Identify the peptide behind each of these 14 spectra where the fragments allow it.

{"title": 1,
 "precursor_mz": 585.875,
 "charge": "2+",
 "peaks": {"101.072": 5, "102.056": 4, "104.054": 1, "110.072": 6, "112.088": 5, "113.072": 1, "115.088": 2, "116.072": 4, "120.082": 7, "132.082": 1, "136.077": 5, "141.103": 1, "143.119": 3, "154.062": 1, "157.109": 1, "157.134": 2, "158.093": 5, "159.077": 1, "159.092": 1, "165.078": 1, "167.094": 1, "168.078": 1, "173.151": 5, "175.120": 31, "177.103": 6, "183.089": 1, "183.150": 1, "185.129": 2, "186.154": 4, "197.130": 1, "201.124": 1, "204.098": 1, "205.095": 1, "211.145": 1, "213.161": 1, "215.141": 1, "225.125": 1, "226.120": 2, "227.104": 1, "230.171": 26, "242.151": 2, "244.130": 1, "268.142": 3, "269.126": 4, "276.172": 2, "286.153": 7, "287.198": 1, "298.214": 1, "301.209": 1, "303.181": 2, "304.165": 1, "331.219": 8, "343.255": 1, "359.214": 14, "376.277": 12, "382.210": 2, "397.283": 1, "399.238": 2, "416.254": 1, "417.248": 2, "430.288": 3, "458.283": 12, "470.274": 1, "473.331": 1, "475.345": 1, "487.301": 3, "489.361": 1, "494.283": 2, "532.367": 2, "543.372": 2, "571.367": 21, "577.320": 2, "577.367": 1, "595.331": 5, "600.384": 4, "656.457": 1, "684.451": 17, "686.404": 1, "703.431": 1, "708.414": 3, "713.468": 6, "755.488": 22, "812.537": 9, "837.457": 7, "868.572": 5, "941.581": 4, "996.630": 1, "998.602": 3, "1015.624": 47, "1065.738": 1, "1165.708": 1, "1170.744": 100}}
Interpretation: [+229.1629]-EVLIALQR
Match probability: 95%
Modified residues: a TMT 6/10/11-plex tag on the N-terminus; Monoisotopic mass: 1169.7335 Da; Share of listed intensity explained: 63%; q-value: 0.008; Neutral mass: 1169.735 Da
Assigned peaks:
* 101.072 = immonium Q
* 102.056 = immonium E
* 112.088 = immonium R-NH3
* 157.109 = y1-H2O
* 158.093 = y1-NH3
* 175.120 = y1
* 230.171 = tag ion
* 286.153 = y2-NH3
* 298.214 = internal LIA
* 303.181 = y2
* 331.219 = a1
* 359.214 = b1
* 397.283 = internal VLIA
* 399.238 = y3-NH3
* 430.288 = a2
* 458.283 = b2
* 470.274 = y4-NH3
* 487.301 = y4
* 543.372 = a3
* 571.367 = b3
* 577.367 = prec-NH3²⁺
* 600.384 = y5
* 656.457 = a4
* 684.451 = b4
* 713.468 = y6
* 755.488 = b5
* 812.537 = y7
* 868.572 = b6
* 996.630 = b7
* 1170.744 = prec

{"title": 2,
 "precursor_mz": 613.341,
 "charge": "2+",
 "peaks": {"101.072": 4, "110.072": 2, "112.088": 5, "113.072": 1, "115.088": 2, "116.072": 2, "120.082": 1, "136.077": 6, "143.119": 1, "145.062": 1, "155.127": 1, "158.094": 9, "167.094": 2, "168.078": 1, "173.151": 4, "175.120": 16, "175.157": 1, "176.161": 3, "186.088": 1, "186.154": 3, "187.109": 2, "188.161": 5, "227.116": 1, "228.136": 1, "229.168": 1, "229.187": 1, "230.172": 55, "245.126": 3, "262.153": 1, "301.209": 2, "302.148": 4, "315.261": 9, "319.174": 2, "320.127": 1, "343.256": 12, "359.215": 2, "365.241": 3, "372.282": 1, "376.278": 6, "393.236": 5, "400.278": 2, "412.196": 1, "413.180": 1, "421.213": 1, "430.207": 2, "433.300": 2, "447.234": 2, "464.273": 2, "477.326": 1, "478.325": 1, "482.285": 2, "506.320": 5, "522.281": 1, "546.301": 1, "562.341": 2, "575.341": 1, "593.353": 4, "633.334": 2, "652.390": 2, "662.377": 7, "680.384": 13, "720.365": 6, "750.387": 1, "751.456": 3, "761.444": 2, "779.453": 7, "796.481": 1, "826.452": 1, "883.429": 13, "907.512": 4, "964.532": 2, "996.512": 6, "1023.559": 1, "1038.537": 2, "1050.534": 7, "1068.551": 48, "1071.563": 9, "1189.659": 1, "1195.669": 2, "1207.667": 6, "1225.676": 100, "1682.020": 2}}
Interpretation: [+229.1629]-LYSSVQGSR
Match probability: 99%
Modified residues: a TMT 6/10/11-plex tag on the N-terminus; Monoisotopic mass: 1224.6665 Da; Share of listed intensity explained: 65%; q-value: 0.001; Neutral mass: 1224.667 Da
Assigned peaks:
* 101.072 = immonium Q
* 112.088 = immonium R-NH3
* 136.077 = immonium Y
* 158.094 = y1-NH3
* 175.120 = y1
* 230.172 = tag ion
* 245.126 = y2-NH3
* 262.153 = y2
* 302.148 = y3-NH3
* 315.261 = a1
* 319.174 = y3
* 343.256 = b1
* 430.207 = y4-NH3
* 447.234 = y4
* 478.325 = a2
* 506.320 = b2
* 546.301 = y5
* 575.341 = b3-H2O
* 593.353 = b3
* 633.334 = y6
* 652.390 = a4
* 662.377 = b4-H2O
* 680.384 = b4
* 720.365 = y7
* 751.456 = a5
* 761.444 = b5-H2O
* 779.453 = b5
* 883.429 = y8
* 907.512 = b6
* 964.532 = b7
* 1225.676 = prec

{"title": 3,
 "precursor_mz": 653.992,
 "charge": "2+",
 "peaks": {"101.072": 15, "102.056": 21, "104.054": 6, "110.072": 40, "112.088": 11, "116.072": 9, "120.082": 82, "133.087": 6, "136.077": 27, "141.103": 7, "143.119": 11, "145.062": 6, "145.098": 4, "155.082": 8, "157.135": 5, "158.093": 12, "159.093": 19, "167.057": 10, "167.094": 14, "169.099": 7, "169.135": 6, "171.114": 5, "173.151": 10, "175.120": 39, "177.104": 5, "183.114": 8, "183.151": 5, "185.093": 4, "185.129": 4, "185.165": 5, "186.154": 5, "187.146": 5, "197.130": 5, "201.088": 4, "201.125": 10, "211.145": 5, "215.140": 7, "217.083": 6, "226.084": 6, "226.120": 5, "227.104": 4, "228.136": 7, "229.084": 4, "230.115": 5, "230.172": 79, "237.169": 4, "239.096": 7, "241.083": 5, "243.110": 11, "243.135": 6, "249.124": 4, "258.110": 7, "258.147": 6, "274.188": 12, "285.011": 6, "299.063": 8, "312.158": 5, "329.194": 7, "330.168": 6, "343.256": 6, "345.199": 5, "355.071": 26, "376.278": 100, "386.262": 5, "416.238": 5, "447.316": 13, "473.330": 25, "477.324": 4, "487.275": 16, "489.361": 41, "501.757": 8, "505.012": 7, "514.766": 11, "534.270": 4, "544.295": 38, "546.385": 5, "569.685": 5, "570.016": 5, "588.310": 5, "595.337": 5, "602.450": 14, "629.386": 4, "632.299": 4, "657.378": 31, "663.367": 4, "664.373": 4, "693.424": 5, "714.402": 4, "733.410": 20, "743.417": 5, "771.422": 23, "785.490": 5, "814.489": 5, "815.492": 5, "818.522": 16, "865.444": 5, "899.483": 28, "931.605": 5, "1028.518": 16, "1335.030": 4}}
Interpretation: no peptide assigned
Neutral mass: 1305.969 Da

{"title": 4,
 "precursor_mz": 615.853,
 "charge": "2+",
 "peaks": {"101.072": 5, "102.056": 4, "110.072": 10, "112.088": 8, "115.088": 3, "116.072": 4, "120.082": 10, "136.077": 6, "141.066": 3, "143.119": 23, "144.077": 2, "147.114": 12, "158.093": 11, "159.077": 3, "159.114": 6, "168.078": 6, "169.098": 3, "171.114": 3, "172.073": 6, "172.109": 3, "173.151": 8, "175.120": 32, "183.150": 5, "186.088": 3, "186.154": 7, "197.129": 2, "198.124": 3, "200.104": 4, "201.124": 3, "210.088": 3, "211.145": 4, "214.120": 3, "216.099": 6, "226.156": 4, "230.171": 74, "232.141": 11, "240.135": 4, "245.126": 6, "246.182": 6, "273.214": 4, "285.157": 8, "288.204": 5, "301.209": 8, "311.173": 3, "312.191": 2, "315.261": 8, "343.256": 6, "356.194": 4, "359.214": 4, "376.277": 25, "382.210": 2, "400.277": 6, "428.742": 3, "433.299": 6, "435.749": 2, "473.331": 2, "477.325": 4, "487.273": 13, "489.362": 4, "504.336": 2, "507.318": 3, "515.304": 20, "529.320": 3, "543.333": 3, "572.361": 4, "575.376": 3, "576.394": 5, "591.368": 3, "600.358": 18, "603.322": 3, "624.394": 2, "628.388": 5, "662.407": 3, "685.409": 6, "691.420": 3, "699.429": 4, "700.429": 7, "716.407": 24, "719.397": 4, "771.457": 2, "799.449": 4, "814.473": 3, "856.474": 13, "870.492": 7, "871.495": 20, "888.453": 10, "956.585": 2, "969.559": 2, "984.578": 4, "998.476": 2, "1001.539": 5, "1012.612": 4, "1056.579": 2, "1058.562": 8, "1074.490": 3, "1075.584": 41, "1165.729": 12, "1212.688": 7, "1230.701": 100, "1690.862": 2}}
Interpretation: [+229.1629]-IGDLGNGISR
Match probability: 99%
Modified residues: a TMT 6/10/11-plex tag on the N-terminus; Monoisotopic mass: 1229.6931 Da; Share of listed intensity explained: 42%; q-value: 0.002; Neutral mass: 1229.691 Da
Assigned peaks:
* 112.088 = immonium R-NH3
* 158.093 = y1-NH3
* 175.120 = y1
* 230.171 = tag ion
* 245.126 = y2-NH3
* 315.261 = a1
* 343.256 = b1
* 400.277 = b2
* 515.304 = b3
* 603.322 = y6
* 628.388 = b4
* 685.409 = b5
* 716.407 = y7
* 771.457 = a6
* 799.449 = b6
* 856.474 = b7
* 888.453 = y9
* 969.559 = b8
* 1230.701 = prec

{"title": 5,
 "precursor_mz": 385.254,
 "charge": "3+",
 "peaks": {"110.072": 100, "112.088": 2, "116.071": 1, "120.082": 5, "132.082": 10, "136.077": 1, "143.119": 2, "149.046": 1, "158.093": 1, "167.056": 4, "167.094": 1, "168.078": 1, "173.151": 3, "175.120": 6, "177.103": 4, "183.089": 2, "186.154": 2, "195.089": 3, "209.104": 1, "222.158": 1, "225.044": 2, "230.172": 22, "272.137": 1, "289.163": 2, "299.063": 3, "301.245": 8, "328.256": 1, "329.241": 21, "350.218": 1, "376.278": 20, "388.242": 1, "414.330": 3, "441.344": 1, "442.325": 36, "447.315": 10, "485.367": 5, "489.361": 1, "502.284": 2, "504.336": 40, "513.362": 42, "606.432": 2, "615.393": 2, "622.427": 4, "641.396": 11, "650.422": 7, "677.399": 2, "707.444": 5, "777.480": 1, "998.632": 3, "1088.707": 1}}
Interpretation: [+229.1629]-VLAHGAK[+229.1629]
Match probability: 95%
Modified residues: a TMT 6/10/11-plex tag on the N-terminus and a TMT 6/10/11-plex tag on K7; Monoisotopic mass: 1152.7385 Da; Share of listed intensity explained: 82%; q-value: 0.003; Neutral mass: 1152.740 Da
Assigned peaks:
* 110.072 = immonium H
* 167.094 = internal HG-CO
* 195.089 = internal HG
* 209.104 = internal AH
* 230.172 = tag ion
* 301.245 = a1
* 329.241 = b1
* 376.278 = y1
* 414.330 = a2
* 442.325 = b2
* 447.315 = y2
* 485.367 = a3
* 504.336 = y3
* 513.362 = b3
* 622.427 = a4
* 641.396 = y4
* 650.422 = b4
* 707.444 = b5

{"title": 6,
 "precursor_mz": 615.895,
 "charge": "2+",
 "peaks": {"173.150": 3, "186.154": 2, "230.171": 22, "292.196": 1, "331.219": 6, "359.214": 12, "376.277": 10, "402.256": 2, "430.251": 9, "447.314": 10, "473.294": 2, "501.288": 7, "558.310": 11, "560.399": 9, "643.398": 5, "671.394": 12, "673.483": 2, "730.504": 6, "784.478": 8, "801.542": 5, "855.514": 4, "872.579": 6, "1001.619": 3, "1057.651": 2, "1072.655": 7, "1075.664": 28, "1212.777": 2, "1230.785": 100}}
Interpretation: [+229.1629]-EAAGILAK[+229.1629]
Match probability: 99%
Modified residues: a TMT 6/10/11-plex tag on the N-terminus and a TMT 6/10/11-plex tag on K8; Monoisotopic mass: 1229.7749 Da; Share of listed intensity explained: 84%; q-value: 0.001; Neutral mass: 1229.775 Da
Assigned peaks:
* 230.171 = tag ion
* 331.219 = a1
* 359.214 = b1
* 376.277 = y1
* 402.256 = a2
* 430.251 = b2
* 447.314 = y2
* 473.294 = a3
* 501.288 = b3
* 558.310 = b4
* 560.399 = y3
* 643.398 = a5
* 671.394 = b5
* 673.483 = y4
* 730.504 = y5
* 784.478 = b6
* 801.542 = y6
* 855.514 = b7
* 872.579 = y7
* 1230.785 = prec

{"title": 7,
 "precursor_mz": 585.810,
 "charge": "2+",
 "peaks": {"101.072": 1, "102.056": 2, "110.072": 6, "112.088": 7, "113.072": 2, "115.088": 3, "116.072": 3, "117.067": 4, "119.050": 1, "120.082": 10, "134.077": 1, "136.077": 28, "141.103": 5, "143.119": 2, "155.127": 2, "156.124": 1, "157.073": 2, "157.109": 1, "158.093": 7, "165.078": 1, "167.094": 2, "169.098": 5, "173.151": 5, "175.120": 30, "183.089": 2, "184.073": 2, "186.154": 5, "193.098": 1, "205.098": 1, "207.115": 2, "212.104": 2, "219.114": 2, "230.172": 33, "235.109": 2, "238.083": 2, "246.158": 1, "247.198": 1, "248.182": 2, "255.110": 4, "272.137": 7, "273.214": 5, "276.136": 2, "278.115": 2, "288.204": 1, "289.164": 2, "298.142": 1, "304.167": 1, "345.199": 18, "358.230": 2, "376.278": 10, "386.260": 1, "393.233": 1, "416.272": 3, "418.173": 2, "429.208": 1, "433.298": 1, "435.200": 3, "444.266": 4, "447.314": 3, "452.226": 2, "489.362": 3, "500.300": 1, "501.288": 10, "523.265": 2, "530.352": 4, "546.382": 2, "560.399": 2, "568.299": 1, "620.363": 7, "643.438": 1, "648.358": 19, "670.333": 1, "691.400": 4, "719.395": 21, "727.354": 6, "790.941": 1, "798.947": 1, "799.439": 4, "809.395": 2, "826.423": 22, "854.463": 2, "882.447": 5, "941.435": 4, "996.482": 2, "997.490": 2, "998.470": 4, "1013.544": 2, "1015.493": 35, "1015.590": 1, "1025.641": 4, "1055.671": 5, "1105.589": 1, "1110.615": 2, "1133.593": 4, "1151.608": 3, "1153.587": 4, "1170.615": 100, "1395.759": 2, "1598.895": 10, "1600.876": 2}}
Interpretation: [+229.1629]-DVGFAYNR
Match probability: 98%
Modified residues: a TMT 6/10/11-plex tag on the N-terminus; Monoisotopic mass: 1169.6032 Da; Share of listed intensity explained: 61%; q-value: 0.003; Neutral mass: 1169.605 Da
Assigned peaks:
* 112.088 = immonium R-NH3
* 120.082 = immonium F
* 136.077 = immonium Y
* 157.109 = y1-H2O
* 158.093 = y1-NH3
* 175.120 = y1
* 230.172 = tag ion
* 272.137 = y2-NH3
* 276.136 = internal GFA
* 289.164 = y2
* 304.167 = internal VGF
* 345.199 = b1
* 416.272 = a2
* 435.200 = y3-NH3
* 444.266 = b2
* 452.226 = y3
* 501.288 = b3
* 523.265 = y4
* 620.363 = a4
* 648.358 = b4
* 670.333 = y5
* 691.400 = a5
* 719.395 = b5
* 727.354 = y6
* 809.395 = y7-NH3
* 826.423 = y7
* 1170.615 = prec

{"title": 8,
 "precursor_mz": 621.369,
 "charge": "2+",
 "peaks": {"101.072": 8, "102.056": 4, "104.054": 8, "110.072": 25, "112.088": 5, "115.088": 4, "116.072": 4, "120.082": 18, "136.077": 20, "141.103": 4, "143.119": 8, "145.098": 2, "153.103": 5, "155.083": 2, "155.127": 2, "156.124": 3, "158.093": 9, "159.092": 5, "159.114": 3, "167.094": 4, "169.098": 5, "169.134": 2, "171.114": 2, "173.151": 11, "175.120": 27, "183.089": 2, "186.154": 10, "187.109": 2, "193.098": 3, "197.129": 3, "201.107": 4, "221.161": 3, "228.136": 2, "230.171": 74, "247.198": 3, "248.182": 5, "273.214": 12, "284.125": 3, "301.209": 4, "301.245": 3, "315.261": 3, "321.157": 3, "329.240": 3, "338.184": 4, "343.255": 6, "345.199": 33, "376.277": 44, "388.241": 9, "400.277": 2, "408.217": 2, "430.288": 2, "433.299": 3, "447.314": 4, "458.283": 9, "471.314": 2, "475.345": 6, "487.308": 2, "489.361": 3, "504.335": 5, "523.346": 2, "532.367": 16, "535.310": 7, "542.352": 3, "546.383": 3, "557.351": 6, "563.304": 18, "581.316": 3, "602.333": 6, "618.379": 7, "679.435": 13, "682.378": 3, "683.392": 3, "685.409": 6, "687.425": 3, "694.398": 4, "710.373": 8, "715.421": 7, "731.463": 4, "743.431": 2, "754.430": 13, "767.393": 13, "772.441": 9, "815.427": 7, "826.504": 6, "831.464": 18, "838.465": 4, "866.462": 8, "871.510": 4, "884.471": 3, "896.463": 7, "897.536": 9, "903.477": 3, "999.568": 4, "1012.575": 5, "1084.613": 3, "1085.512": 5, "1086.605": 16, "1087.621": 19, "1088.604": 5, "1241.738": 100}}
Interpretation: [+229.1629]-DAFFGVK[+229.1629]
Match probability: 90%
Modified residues: a TMT 6/10/11-plex tag on the N-terminus and a TMT 6/10/11-plex tag on K7; Monoisotopic mass: 1240.7222 Da; Share of listed intensity explained: 45%; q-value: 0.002; Neutral mass: 1240.723 Da
Assigned peaks:
* 120.082 = immonium F
* 230.171 = tag ion
* 345.199 = b1
* 376.277 = y1
* 388.241 = a2
* 475.345 = y2
* 532.367 = y3
* 535.310 = a3
* 563.304 = b3
* 679.435 = y4
* 682.378 = a4
* 710.373 = b4
* 767.393 = b5
* 826.504 = y5
* 838.465 = a6
* 866.462 = b6
* 897.536 = y6
* 1241.738 = prec

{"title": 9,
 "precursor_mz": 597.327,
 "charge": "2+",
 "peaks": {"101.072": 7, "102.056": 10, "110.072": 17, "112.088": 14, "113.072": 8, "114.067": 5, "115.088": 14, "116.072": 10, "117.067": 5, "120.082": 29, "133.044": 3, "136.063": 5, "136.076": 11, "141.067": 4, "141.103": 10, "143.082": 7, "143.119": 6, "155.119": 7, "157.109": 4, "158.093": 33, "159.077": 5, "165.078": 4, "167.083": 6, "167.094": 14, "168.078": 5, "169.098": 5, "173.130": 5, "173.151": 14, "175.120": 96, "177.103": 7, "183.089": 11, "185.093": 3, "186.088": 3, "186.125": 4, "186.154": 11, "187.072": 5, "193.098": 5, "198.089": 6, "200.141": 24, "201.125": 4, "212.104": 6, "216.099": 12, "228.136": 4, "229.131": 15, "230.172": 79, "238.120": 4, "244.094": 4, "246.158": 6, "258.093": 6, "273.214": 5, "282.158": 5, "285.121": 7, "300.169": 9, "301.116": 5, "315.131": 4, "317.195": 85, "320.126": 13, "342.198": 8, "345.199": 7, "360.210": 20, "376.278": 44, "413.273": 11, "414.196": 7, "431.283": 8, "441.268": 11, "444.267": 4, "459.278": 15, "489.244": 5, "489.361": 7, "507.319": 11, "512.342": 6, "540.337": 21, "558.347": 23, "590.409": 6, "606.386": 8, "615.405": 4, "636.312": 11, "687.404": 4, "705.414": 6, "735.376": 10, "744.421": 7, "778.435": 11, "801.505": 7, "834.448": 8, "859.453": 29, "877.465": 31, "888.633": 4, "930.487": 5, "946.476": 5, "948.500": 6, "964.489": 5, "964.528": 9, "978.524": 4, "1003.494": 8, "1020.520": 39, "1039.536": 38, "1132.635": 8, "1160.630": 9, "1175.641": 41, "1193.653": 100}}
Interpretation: not identified
Neutral mass: 1192.639 Da

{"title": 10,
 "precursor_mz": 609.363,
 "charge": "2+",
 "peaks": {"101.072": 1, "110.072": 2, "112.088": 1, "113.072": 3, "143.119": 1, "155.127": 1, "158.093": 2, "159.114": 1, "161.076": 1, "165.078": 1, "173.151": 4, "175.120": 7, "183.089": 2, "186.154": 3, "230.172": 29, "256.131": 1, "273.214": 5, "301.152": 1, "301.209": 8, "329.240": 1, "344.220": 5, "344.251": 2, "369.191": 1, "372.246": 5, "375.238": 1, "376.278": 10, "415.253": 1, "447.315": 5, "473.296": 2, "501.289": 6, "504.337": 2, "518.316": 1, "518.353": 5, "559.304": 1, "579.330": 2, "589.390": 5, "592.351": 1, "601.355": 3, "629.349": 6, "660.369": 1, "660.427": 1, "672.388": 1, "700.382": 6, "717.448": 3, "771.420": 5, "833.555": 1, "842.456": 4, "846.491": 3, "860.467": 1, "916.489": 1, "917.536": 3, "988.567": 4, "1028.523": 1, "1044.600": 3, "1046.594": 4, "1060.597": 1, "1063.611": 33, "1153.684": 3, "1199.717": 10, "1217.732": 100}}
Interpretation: [+229.1629]-AAEQAAAK[+229.1629]
Match probability: 90%
Modified residues: a TMT 6/10/11-plex tag on the N-terminus and a TMT 6/10/11-plex tag on K8; Monoisotopic mass: 1216.7181 Da; Share of listed intensity explained: 66%; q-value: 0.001; Neutral mass: 1216.711 Da
Assigned peaks:
* 101.072 = immonium Q
* 230.172 = tag ion
* 273.214 = a1
* 301.209 = b1
* 344.251 = a2
* 372.246 = b2
* 376.278 = y1
* 447.315 = y2
* 473.296 = a3
* 501.289 = b3
* 518.353 = y3
* 589.390 = y4
* 601.355 = a4
* 629.349 = b4
* 672.388 = a5
* 700.382 = b5
* 717.448 = y5
* 771.420 = b6
* 842.456 = b7
* 846.491 = y6
* 917.536 = y7
* 1217.732 = prec

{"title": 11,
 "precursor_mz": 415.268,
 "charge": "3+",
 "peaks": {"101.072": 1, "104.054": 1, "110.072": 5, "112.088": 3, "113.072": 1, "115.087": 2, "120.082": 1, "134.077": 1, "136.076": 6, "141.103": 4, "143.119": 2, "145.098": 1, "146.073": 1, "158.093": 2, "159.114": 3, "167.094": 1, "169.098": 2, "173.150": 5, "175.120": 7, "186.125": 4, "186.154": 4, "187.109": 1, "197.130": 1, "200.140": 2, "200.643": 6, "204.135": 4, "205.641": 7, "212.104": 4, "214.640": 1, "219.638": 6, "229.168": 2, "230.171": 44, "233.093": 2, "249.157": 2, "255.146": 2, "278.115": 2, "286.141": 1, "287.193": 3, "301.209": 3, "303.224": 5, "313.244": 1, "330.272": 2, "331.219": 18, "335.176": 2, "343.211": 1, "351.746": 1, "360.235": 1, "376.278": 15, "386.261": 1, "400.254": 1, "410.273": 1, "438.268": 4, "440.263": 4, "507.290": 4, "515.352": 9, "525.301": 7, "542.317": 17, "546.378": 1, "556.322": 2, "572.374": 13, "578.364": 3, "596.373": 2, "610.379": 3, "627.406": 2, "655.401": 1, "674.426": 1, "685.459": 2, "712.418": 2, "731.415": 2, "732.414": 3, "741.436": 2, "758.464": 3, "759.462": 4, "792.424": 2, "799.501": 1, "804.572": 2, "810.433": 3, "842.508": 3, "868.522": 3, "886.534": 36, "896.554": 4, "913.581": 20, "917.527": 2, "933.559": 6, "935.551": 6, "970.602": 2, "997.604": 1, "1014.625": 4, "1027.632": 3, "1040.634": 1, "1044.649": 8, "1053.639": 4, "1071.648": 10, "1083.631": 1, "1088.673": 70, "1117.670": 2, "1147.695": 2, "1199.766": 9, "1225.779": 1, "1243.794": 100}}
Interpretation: [+229.1629]-TPNLGRK[+229.1629]
Match probability: 70%
Neutral mass: 1242.782 Da
Assigned peaks:
* 112.088 = immonium R-NH3
* 230.171 = tag ion
* 303.224 = a1
* 331.219 = b1
* 351.746 = y4²⁺
* 376.278 = y1
* 400.254 = y5-NH3²⁺
* 515.352 = y2-NH3
* 542.317 = b3
* 572.374 = y3-NH3
* 627.406 = a4
* 655.401 = b4
* 685.459 = y4-NH3
* 712.418 = b5
* 799.501 = y5-NH3
* 868.522 = b6
* 896.554 = y6-NH3
* 913.581 = y6
* 1243.794 = prec

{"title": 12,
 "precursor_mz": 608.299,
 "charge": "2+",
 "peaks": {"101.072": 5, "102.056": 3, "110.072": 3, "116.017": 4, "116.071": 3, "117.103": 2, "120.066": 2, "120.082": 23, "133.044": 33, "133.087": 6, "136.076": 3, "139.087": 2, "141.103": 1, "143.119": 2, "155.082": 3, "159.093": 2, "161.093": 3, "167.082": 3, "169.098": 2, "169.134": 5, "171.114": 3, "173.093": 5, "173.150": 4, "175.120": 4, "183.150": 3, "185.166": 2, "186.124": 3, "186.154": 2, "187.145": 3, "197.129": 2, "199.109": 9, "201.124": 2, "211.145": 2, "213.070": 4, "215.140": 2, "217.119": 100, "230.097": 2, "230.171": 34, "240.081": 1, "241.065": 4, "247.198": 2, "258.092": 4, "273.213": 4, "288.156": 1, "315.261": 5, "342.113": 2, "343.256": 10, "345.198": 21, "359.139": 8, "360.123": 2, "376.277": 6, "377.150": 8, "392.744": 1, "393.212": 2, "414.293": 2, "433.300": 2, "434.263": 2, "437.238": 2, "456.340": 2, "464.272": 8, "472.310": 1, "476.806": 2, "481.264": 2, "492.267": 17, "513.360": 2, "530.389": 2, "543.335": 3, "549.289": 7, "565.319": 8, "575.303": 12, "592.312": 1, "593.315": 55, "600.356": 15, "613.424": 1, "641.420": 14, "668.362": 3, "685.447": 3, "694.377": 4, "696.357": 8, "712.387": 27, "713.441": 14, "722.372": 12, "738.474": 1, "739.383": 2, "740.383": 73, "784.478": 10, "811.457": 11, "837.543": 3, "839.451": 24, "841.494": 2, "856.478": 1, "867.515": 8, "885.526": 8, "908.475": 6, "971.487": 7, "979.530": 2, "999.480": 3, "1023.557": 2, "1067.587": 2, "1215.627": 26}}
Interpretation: no confident match
Neutral mass: 1214.583 Da

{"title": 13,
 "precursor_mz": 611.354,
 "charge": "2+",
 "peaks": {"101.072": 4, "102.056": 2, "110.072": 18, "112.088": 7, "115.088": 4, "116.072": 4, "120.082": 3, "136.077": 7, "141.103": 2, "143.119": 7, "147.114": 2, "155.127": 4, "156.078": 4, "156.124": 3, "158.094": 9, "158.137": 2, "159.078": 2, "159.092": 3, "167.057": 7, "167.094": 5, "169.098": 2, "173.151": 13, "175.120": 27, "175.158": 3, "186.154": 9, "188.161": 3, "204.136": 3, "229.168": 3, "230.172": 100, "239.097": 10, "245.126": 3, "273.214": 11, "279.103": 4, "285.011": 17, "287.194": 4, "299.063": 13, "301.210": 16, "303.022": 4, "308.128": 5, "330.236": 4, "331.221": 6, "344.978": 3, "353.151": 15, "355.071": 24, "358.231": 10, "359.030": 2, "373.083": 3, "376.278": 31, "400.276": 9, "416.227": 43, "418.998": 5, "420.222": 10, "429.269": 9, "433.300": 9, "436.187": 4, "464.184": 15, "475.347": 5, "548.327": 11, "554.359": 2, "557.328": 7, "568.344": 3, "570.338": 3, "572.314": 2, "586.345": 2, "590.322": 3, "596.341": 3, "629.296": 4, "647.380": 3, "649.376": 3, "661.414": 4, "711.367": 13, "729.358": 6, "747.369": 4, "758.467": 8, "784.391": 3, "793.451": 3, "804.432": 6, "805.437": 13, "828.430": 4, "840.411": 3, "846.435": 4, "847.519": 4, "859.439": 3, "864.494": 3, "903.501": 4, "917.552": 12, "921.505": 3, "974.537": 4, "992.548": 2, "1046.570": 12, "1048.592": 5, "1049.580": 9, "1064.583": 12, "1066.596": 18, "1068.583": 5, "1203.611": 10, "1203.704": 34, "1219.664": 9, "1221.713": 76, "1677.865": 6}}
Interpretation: [+229.1629]-QATGGAMK[+229.1629]
Match probability: 15%
Could also be: [+229.1629]-GANGSMVK[+229.1629] (confidence 10%)
The fragments do not clearly separate these candidates.
Neutral mass: 1220.693 Da
Assigned peaks (best match):
* 101.072 = immonium Q
* 230.172 = tag ion
* 330.236 = a1
* 358.231 = b1
* 376.278 = y1
* 429.269 = b2
* 793.451 = y6
* 828.430 = b7-H2O
* 846.435 = b7
* 864.494 = y7
* 1221.713 = prec

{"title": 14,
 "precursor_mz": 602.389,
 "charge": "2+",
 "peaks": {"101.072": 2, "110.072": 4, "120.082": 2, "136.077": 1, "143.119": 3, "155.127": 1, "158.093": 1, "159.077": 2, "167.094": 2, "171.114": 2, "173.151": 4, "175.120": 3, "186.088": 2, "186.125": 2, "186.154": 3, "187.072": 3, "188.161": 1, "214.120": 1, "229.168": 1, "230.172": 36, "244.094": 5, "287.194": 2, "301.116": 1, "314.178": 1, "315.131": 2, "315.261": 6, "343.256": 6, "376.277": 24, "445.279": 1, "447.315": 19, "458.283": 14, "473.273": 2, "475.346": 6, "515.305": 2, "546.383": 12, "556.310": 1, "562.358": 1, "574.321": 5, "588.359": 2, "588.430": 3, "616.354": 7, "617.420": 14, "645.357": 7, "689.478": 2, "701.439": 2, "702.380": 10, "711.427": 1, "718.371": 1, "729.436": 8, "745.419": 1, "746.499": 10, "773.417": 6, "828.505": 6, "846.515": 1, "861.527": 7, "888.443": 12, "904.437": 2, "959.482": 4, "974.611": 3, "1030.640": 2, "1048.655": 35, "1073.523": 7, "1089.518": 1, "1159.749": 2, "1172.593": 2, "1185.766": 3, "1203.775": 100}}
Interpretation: [+229.1629]-LDGTLVK[+229.1629]
Match probability: 95%
Modified residues: a TMT 6/10/11-plex tag on the N-terminus and a TMT 6/10/11-plex tag on K7; Monoisotopic mass: 1202.7640 Da; Share of listed intensity explained: 54%; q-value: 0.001; Neutral mass: 1202.763 Da
Assigned peaks:
* 230.172 = tag ion
* 315.261 = a1
* 343.256 = b1
* 376.277 = y1
* 458.283 = b2
* 475.346 = y2
* 515.305 = b3
* 588.359 = a4
* 588.430 = y3
* 616.354 = b4
* 689.478 = y4
* 701.439 = a5
* 711.427 = b5-H2O
* 729.436 = b5
* 746.499 = y5
* 828.505 = b6
* 861.527 = y6
* 1203.775 = prec

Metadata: organism=Cupriavidus necator H16. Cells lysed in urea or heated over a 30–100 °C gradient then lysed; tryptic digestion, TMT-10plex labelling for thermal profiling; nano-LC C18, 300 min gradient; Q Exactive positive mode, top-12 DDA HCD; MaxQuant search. For digestion, trypsin was used. Data were collected on Q Exactive. Fragment m/z values are singly charged equivalents where a charge could be assigned, and as recorded otherwise.